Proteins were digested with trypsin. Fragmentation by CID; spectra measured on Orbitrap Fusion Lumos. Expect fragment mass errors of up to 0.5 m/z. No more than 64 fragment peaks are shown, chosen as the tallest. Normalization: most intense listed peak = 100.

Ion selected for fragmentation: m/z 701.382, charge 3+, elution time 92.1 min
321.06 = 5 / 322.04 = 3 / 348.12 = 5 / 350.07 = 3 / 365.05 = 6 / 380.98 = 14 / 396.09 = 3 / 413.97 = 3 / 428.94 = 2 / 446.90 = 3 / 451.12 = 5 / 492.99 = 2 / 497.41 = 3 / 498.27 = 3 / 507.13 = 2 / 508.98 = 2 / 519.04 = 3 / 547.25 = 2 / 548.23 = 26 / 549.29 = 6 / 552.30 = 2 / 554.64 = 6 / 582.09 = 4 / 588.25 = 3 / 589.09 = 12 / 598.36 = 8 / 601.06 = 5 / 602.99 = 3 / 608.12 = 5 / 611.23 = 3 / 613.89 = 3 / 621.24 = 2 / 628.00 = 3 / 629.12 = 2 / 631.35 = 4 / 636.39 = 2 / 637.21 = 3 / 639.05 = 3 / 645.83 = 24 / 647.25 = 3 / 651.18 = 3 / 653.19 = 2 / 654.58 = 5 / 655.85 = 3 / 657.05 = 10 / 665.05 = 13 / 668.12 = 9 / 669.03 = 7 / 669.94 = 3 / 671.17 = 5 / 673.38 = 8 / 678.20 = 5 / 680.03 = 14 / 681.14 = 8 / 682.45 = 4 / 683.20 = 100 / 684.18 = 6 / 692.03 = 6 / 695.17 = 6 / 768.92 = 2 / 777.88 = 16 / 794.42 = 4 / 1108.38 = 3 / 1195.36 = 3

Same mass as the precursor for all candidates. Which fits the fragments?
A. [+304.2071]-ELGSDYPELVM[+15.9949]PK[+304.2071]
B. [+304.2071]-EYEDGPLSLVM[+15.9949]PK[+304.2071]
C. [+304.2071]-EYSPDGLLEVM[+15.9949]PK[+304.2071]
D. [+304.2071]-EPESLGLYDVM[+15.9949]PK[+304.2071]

B, that is, [+304.2071]-EYEDGPLSLVM[+15.9949]PK[+304.2071].

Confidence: 99%
Marked peaks: y2 = 548.23 | b9-H2O^2 = 645.83 | b11^2 = 777.88 | y10-H2O^2 = 680.03 | b8-H2O^2 = 589.09 | b8^2 = 598.36 | y2 13C = 549.29 | y1 = 451.12 | y4 = 794.42 | y9^2 = 631.35 | b7 = 1108.38 | b8 = 1195.36